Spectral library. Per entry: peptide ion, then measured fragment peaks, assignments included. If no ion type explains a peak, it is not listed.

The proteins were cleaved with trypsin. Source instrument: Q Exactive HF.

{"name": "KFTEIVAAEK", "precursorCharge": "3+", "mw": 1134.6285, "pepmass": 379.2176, "moz": [120.081,129.103,130.087,143.081,147.113,171.114,231.097,258.145,276.157,347.194,418.230,506.262,517.299], "h": [46,100,44,28,64,27,15,53,44,55,84,18,28], "label": ["imm(F)","y1-H2O","y1-NH3","int AA","y1","int VA","int TE","y2-H2O","y2","y3","y4","b4","y5"]}
Reliability: almost certain

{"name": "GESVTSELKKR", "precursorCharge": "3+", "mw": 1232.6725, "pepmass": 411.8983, "moz": [159.076,175.118,187.072,303.213,380.735,431.308,544.394,673.430,760.463,861.514], "h": [80,100,43,23,21,30,51,33,55,81], "label": ["a2","y1","b2","y2","y6²⁺","y3","y4","y5","y6","y7"]}
Reliability: almost certain

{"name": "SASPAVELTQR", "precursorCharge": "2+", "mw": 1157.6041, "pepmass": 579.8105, "moz": [131.082,159.077,175.119,238.118,256.129,517.305,646.350,745.414,816.453,913.499], "h": [39,69,100,27,39,23,57,52,49,39], "label": ["a2","b2","y1","int ASP-H2O","int ASP","y4","y5","y6","y7","y8"]}
Reliability: almost certain

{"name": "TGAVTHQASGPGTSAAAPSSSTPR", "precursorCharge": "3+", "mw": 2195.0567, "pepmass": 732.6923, "moz": [131.082,155.082,157.097,159.076,169.098,175.119,185.092,212.103,230.113,238.119,242.113,255.145,256.129,272.171,366.189,547.286,634.315,695.348,766.383,802.404,853.412,873.447,892.434,910.434,944.483,1031.508,1064.504], "h": [19,25,15,49,17,25,35,21,55,31,15,29,19,27,27,27,54,33,37,97,35,100,27,40,49,31,15], "label": ["a2","int GP","int PS-CO","b2","int AP","y1","int PS","b3-H2O","b3","int PGT-H2O","int SGP","y2-NH3","int PGT","y2","y7²⁺","y5","y6","b7","b8","y8","b9","y9","b10-H2O","b10","y10","y11","b12"]}
Reliability: almost certain

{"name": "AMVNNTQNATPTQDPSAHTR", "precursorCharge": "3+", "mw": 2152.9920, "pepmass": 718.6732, "moz": [155.081,171.112,173.092,175.090,175.118,186.088,199.106,203.084,209.103,214.119,229.093,276.167,413.226,442.192,571.301,668.346,783.366,911.424,1012.472,1109.529,1210.569], "h": [5,8,12,26,15,5,13,24,9,5,11,7,6,13,6,100,13,7,6,39,7], "label": ["int AT-H2O","int TP-CO","int AT","a2","y1","int NA","int TP","b2","int AH","int VN","int NN","y2","y3","int PTQD","y5","y6","y7","y8","y9","y10","y11"]}
Reliability: almost certain